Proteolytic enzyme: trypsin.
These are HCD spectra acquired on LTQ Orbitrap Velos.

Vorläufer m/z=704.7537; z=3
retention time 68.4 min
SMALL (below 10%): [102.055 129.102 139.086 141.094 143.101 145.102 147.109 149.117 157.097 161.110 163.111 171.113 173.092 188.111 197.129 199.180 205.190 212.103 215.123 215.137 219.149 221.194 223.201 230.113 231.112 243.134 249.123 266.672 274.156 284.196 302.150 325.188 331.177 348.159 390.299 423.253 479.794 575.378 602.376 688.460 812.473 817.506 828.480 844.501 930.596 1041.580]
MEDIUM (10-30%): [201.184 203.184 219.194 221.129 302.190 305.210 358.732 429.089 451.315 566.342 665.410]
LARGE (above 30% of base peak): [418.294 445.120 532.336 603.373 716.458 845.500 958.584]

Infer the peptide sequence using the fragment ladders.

The uncharged mass of the precursor at m/z 704.7537 (3+) is 2111.239 Da.

The y ladder begins at 19.018 (water plus a proton) and is read from the C-terminus:
y1 451.315: +432.297 = K(+304.21)
y2 566.342: +115.027 = D
y3 665.410: +99.068 = V
y4 812.473: +147.063 = F
y(n) 1041.580: +229.107 = a gap that could be Q + T
MH+ - last y ion: 1070.67 = a gap that this step does not resolve

b ladder, read from the N-terminal end, beginning with a proton (1.007):
b1 418.294: +417.287 = L/I with the terminal +304.21
b2 532.336: +114.042 = N
b3 603.373: +71.037 = A
b4 716.458: +113.085 = L/I
b5 845.500: +129.042 = E
b6 958.584: +113.084 = L/I

From b 958.584, y 1041.580 and the neutral mass: 113.09 = L/I

Reading, N- to C-terminus: [iTRAQ8plex]-LNALELL[gap 229.107]FVDK[iTRAQ8plex] (unresolved stretches are given as masses). Read L as L or I.

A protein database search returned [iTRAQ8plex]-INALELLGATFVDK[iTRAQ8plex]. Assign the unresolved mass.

Gap 229.107 -> GAT (229.106)
The whole peptide comes to 2111.245 Da, against 2111.239 measured.

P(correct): 99%
Peak identities:
845.500 → b5
603.373 → b3
532.336 → b2
716.458 → b4
958.584 → b6
418.294 → b1
451.315 → y1
566.342 → y2
665.410 → y3
221.129 → internal TF-CO
305.210 → whole tag
575.378 → a3
817.506 → a5
102.055 → immonium E
243.134 → internal LE
212.103 → internal GAT-H2O
688.460 → a4
249.123 → internal TF
230.113 → internal GAT
390.299 → a1
171.113 → internal LG
812.473 → y4
930.596 → a6
215.137 → internal LE-CO
828.480 → b5-NH3
284.196 → internal LLG
1041.580 → y7
231.112 → internal TF-H2O
173.092 → internal AT